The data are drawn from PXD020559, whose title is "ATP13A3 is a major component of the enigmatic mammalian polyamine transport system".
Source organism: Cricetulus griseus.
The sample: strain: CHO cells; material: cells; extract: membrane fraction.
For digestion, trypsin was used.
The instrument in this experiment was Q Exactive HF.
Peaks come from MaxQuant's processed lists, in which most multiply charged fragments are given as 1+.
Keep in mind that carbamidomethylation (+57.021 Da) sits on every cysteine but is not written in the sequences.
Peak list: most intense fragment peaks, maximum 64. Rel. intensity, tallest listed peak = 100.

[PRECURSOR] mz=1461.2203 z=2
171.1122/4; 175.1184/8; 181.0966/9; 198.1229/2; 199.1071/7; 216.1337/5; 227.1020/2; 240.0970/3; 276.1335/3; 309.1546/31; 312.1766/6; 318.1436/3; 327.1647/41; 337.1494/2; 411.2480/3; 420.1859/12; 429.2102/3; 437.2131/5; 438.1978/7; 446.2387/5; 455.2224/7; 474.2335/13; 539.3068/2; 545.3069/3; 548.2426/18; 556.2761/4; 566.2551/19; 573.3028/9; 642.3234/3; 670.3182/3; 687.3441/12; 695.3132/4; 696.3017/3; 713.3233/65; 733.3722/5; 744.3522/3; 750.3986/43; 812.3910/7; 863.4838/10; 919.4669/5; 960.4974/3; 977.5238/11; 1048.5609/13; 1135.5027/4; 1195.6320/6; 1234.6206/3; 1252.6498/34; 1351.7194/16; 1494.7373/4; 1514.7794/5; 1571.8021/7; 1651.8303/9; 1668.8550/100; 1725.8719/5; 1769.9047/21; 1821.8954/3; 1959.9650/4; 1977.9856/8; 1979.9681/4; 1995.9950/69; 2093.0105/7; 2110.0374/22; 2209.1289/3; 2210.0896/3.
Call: (pyro)-QQPTQFVNPETPGYVGFANLPNQVHR
Reliability: 0.99
Also possible: n/a
Error: +0.1 ppm; Organism: Cricetulus griseus; Residues the ladder does not order: Q1-Q2, P9-E10, P21-N22
What each peak is:
internal-PT-CO	171.1122
y1	175.1184
internal-PT-H2O	181.0966
internal-PT	199.1071
internal-PE	227.1020
b2	240.0970
internal-QF	276.1335
a3	309.1546
y2	312.1766
internal-PGY	318.1436
internal-QPT	327.1647
b3	337.1494
y3	411.2480
b4-H2O	420.1859
b4	438.1978
internal-FANL	446.2387
internal-QPTQ	455.2224
internal-PTQF	474.2335
y4	539.3068
b5-H2O	548.2426
b5	566.2551
internal-PTQFV	573.3028
internal-PTQFVN	687.3441
b6-H2O	695.3132
b6-NH3	696.3017
b6	713.3233
y6-NH3	733.3722
y6	750.3986
b7	812.3910
y7	863.4838
y8-NH3	960.4974
y8	977.5238
y9	1048.5609
b10-NH3	1135.5027
y10	1195.6320
y11	1252.6498
y12	1351.7194
y13	1514.7794
y14	1571.8021
y15-NH3	1651.8303
y15	1668.8550
y16	1769.9047
y18-H2O	1977.9856
y18	1995.9950
y19-NH3	2093.0105
y19	2110.0374